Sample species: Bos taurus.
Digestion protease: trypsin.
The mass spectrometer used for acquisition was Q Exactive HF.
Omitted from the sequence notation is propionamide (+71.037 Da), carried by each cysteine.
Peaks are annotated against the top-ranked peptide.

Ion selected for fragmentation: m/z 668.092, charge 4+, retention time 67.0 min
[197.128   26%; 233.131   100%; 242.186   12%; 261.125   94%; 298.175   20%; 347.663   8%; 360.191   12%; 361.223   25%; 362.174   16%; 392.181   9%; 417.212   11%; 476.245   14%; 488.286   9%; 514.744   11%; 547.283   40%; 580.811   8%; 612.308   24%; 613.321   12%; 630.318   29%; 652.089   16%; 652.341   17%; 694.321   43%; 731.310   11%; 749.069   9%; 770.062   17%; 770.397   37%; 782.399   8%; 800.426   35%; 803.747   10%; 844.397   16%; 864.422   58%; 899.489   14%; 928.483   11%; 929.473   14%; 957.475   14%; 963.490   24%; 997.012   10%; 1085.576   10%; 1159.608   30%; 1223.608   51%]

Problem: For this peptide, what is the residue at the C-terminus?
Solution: Arginine, written R.

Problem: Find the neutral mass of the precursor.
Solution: 2668.339 Da, calculated as (m/z − 1.00728) × 4.

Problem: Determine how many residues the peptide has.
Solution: 23 residues.

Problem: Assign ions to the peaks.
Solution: a2 at 233.131 | b2 at 261.125 | y8 at 864.422 | y11 at 1223.608 | y6 at 694.321 | y5 at 547.283 | y20^3 M+1 at 770.397 | y8-CH4SO at 800.426 | y11-CH4SO at 1159.608 | y6-CH4SO at 630.318 | b2-CH4SO at 197.128 | y3 at 361.223 | y11^2 at 612.308 | y9 at 963.490 | b3-CH4SO at 298.175 | prec-CH4SO^4 M+1 at 652.341 | y20^3 at 770.062 | b3 at 362.174 | prec-CH4SO^4 at 652.089 | y4 at 476.245 | y9-CH4SO at 899.489 | int(PYV) at 360.191 | int(LK) at 242.186 | int(TPAF) at 417.212 | int(PAFHYD) at 731.310 | y16^2 at 928.483 | y21^3 at 803.747 | y17^2 at 997.012 | int(YDI) at 392.181 | int(KPYV) at 488.286 | y6^2 at 347.663

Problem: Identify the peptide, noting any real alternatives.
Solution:
1. M(ox)LTPAFHYDILKPYVGIM(ox)ADSVR (confident, 99%)

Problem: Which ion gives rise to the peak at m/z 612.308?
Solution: What appears at m/z 612.308 is y11^2, namely the last 11 residues (PYVGIMADSVR), charge 2+.

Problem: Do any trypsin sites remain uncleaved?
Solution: No, none.